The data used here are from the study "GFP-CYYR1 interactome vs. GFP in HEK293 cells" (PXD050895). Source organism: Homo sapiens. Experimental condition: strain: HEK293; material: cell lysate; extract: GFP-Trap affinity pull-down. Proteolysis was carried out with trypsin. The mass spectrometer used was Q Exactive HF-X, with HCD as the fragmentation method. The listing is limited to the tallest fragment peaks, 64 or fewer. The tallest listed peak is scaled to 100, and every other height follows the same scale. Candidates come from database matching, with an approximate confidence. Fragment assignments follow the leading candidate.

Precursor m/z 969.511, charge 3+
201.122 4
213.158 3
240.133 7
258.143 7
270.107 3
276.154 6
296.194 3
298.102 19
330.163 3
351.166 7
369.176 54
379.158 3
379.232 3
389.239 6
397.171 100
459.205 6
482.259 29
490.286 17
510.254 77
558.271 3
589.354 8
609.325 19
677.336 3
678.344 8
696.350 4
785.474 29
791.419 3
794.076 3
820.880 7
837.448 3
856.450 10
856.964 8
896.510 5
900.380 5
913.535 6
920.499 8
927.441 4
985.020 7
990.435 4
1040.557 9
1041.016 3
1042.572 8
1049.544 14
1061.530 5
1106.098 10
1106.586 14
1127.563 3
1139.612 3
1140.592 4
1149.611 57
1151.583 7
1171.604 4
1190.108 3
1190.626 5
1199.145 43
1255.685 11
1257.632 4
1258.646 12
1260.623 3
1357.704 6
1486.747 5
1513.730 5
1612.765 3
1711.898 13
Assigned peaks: 276.154: y(2) +EK, 389.239: y(3) +L, 490.286: y(4) +T, 589.354: y(5) +V, 785.474: y(7) +PV, 913.535: y(8) +Q, 1042.572: y(9) +E, 1171.604: y(10) +E, 1258.646: y(11) +S, 1357.704: y(12) +V, 1486.747: y(13) +E, 1711.898: y(15) +PK, 856.450: y(15)++, 920.499: y(16)++ +K, 985.020: y(17)++ +E, 1049.544: y(18)++ +E, 1106.098: y(19)++ +I, 1149.611: y(20)++ +S, 1199.145: y(21)++ +V, 1255.685: y(22)++ +I, 298.102: b(3) +[Gln->pyro-Glu]-QGE, 397.171: b(4) +V, 510.254: b(5) +I, 609.325: b(6) +V, 696.350: b(7) +S, 1061.530: b(19)++, 258.143: y(2)-H2O, 896.510: y(8)-NH3, 1040.557: y(18)-H2O++, 1041.016: y(18)-NH3++, 1140.592: y(20)-H2O++, 1190.626: y(21)-NH3++, 379.158: b(4)-H2O, 678.344: b(7)-H2O, 791.419: b(8)-H2O, 270.107: a(3), 369.176: a(4), 482.259: a(5), 201.122: internal SI, 213.158: internal VI, 296.194: internal PVV, 330.163: internal SIE, 459.205: internal SIEE
Assignment: [Gln->pyro-Glu]-QGEVIVSIEEKPKEVSEEQPVVTLEK
P(correct): 99%
Runners-up: none
Calculated mass: 2905.5172 Da; Backbone bonds with an ion: 20 of 25; Protein match: Nuclear autoantigenic sperm protein (NASP, P49321); Protein positions: 263-288; Taxon: Homo sapiens; Measured neutral mass: 2905.511 Da; Stretches of unproven order: Q1-E3, P12-K13, P20-V21, E25-K26